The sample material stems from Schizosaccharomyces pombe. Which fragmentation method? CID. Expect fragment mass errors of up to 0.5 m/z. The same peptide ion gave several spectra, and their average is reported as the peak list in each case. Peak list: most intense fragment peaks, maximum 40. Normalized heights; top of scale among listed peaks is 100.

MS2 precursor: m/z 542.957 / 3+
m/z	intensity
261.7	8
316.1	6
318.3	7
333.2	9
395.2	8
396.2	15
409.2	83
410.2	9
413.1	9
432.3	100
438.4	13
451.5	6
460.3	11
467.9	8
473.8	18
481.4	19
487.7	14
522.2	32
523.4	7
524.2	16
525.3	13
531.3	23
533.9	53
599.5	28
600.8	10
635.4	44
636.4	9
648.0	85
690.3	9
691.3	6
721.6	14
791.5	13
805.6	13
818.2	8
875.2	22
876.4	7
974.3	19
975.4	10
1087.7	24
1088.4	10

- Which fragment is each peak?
  432.3: y_11^3+; 648.0: y_11^2+; 409.2: y_3; 533.9: y_9^2+; 635.4: y_5; 522.2: y_4; 599.5: y_10^2+; 481.4: y_12^3+; 396.2: y_7^2+; 487.7: b_9-18^2+; 721.6: y_12^2+; 791.5: y_7; 438.4: b_8-18^2+; 460.3: y_8^2+; 600.8: b_11-18^2+; 410.2: y_3 iso1; 333.2: b_3; 636.4: y_5 iso1; 690.3: b_6-18; 413.1: b_4-17; 261.7: y_4^2+; 318.3: y_5^2+; 451.5: y_8-18^2+; 316.1: b_3-17

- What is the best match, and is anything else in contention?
  QGFPMFQGVLLPHR - 99%

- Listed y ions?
  y3, y4, y5, y7, y8, y9, y10, y11 and y12.